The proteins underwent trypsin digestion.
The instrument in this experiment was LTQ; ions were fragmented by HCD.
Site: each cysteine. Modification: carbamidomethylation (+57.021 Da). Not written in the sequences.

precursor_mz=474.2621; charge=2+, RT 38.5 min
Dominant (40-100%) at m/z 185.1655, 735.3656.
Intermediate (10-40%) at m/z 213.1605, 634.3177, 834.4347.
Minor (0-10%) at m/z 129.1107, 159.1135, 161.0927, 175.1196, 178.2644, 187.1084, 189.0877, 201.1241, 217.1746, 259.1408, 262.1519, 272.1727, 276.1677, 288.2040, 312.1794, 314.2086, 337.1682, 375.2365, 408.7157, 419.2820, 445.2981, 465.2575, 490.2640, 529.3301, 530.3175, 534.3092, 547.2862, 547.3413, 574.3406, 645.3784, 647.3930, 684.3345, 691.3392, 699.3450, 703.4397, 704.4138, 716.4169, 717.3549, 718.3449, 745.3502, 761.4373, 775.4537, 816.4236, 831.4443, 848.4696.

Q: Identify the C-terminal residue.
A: Arginine [R].

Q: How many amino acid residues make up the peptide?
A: The peptide is 9 residues long.

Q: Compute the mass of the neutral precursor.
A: First m/z − 1.00728, then × 2: 946.510 Da.

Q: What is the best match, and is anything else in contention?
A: IVTSGDVTR
Reliability: 99%

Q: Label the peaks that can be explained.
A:
- 735.3656: y7
- 185.1655: a2
- 634.3177: y6
- 213.1605: b2
- 834.4347: y8
- 547.2862: y5
- 375.2365: y3
- 175.1196: y1
- 408.7157: y8-H2O++
- 717.3549: y7-H2O
- 816.4236: y8-H2O
- 718.3449: y7-NH3
- 465.2575: parent-H2O++
- 189.0877: internal TS
- 201.1241: internal VT
- 490.2640: y4
- 161.0927: internal TS-CO
- 314.2086: b3
- 276.1677: y2
- 259.1408: y2-NH3

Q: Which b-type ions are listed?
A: b2 and b3.

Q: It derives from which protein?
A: Hydrolase, haloacid dehalogenase-like family protein (RHE_CH00830, Q2KBZ5), residues 80 to 88.

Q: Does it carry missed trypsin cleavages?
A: There are none.